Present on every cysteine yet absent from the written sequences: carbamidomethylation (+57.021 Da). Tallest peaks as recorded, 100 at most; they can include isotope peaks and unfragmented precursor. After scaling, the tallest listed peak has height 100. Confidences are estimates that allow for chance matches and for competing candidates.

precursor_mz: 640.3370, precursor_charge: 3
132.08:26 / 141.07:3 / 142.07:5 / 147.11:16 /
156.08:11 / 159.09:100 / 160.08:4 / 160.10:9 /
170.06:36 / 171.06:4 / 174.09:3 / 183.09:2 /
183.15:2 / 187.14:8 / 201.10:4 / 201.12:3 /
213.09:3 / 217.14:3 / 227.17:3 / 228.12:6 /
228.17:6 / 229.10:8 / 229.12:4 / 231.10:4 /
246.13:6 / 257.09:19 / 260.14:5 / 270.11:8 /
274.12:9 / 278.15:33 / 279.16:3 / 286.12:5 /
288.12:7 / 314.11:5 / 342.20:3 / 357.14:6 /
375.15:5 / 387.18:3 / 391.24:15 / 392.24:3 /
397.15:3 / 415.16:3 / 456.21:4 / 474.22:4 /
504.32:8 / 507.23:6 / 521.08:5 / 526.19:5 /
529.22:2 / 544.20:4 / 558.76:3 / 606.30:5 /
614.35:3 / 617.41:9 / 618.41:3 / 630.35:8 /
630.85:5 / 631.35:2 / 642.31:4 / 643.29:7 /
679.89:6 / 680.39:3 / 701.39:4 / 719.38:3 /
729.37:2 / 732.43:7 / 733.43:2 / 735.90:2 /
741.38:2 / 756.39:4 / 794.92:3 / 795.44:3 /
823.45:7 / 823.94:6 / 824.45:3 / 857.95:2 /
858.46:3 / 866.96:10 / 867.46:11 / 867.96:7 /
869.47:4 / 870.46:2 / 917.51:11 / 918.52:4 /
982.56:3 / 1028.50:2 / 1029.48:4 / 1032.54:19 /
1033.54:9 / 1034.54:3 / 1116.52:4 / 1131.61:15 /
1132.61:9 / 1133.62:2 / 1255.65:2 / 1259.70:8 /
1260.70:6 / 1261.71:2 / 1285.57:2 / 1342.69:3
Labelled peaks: 147.11 y1 | 278.15 y2 | 391.24 y3 | 504.32 y4 | 617.41 y5 | 732.43 y6 | 917.51 y8 | 1032.54 y9 | 1131.61 y10 | 1259.70 y11 | 630.35 y11^2 | 679.89 y12^2 | 823.45 y15^2 | 866.96 y16^2 | 274.12 b2 | 260.14 y2-H2O | 735.90 y13-NH3^2 | 857.95 y16-H2O^2 | 1285.57 b12-NH3 | 643.29 b12-NH3^2 | 246.13 a2 | 201.12 int. EV-CO | 213.09 int. TE-H2O | 227.17 int. LL | 228.17 int. VK | 229.12 int. EV | 231.10 int. TE | 270.11 int. GTE-H2O | 288.12 int. GTE | 342.20 int. DLL | 375.15 int. SGTE | 159.09 imm(W) | 160.10 imm(W) M+1 | 279.16 y2 M+1 | 392.24 y3 M+1 | 618.41 y5 M+1 | 630.85 y11^2 M+1 | 631.35 y11^2 M+2 | 680.39 y12^2 M+1 | 733.43 y6 M+1 | 823.94 y15^2 M+1 | 824.45 y15^2 M+2 | 858.46 y16-H2O^2 M+1 | 867.46 y16^2 M+1 | 867.96 y16^2 M+2 | 1033.54 y9 M+1 | 1034.54 y9 M+2 | 1132.61 y10 M+1 | 1133.62 y10 M+2 | 1260.70 y11 M+1 | 1261.71 y11 M+2
ID: WSGTEVKVDGQDLLIMK - 99%
Modified residues: none; Molecular formula: C85H139N21O27S; Monoisotopic mass: 1917.9870 Da; Precursor error: +1.1 ppm; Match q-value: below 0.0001; From protein: Co-chaperonin GroES (groES, B8H164); Location: 70-86; Protein's organism: Caulobacter vibrioides; Observed mass: 1917.989 Da; Stretches of unproven order: G3-E5, G10-Q11

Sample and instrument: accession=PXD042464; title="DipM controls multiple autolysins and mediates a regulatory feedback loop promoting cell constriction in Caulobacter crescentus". The analysed material came from Caulobacter vibrioides. Conditions of this sample: strain: NA1000 derivative; material: cells; extract: anti-FLAG co-immunoprecipitation after formaldehyde crosslinking. Enzyme used for proteolysis: trypsin. The mass spectrometer used was Q Exactive Plus, with HCD as the fragmentation method.